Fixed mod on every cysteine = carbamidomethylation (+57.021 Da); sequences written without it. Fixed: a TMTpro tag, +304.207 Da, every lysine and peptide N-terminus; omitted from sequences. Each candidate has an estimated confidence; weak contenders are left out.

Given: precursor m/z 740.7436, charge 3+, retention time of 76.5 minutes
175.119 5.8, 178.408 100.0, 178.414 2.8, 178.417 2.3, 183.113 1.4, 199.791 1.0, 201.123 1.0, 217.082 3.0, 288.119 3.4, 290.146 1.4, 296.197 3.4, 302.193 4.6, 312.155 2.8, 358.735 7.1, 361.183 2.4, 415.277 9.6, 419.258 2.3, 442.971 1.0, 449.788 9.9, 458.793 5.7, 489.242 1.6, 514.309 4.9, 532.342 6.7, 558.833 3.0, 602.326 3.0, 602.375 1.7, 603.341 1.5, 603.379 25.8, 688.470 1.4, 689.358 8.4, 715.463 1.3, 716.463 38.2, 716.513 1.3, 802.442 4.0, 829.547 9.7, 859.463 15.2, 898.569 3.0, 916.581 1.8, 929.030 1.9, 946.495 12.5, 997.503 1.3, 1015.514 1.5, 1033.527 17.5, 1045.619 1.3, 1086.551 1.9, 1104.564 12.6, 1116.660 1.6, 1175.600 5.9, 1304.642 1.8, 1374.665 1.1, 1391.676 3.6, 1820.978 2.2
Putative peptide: NIAIISEAASSGISLQADR, almost certain, 99%
Modifications: only the fixed ones | Elemental formula: C88[13C]7H163N25[15N]2O33 | Calculated monoisotopic mass: 2219.2082 Da | Precursor mass error: +0.3 ppm | Intensity explained: 54% | Observed mass: 2219.209 Da | Order taken from the database: none
Interpreted peaks: 175.119 -> y1; 290.146 -> y2; 361.183 -> y3; 489.242 -> y4; 602.326 -> y5; 689.358 -> y6; 802.442 -> y7; 859.463 -> y8; 946.495 -> y9; 1033.527 -> y10; 1104.564 -> y11; 1175.600 -> y12; 1304.642 -> y13; 1391.676 -> y14; 419.258 -> b1; 532.342 -> b2; 603.379 -> b3; 716.463 -> b4; 829.547 -> b5; 916.581 -> b6; 1045.619 -> b7; 1116.660 -> b8; 1015.514 -> y10-18; 1086.551 -> y11-18; 898.569 -> b6-18; 688.470 -> a4; 183.113 -> int(IS-18); 201.123 -> int(IS); 217.082 -> int(SE); 288.119 -> int(SEA)

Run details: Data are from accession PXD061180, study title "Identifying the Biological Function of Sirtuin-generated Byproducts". The specimen is from Homo sapiens. The sample: strain: HCT116; material: cell lysate; extract: soluble fraction after 48-58 °C heat gradient; multiplexed treatments: water control, O-acetyl-ADP-ribose, ADP-ribose, nicotinamide, NAD, AMP (1 mM each). Digestion protease: trypsin. MS2 spectra: HCD, acquired on Orbitrap Fusion Lumos.